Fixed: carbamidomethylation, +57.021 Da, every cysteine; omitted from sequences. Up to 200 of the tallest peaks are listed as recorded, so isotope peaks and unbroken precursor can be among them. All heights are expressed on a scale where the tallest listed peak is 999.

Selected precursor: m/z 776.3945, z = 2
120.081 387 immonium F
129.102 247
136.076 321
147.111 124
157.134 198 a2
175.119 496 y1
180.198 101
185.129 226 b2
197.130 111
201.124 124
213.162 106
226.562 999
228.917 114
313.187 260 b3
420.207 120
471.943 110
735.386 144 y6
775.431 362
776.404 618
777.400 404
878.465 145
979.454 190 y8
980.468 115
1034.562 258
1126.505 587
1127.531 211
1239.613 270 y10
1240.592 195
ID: ALQIFDETTCVVR - high, 99%
PTMs: only the fixed ones
Molecular formula: C67H110N18O22S
Calculated mass: 1550.7763 Da
Mass error: -1.2 ppm
Bond coverage: 5 of 12
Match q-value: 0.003
Order not shown by the fragments: A1-L2, I4-F5, D6-E7, T8-V12

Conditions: Conditions of this sample: material: tomb wall material. Proteolysis was carried out with trypsin. For these measurements the instrument was Orbitrap Exploris 480 and fragmentation was done by HCD.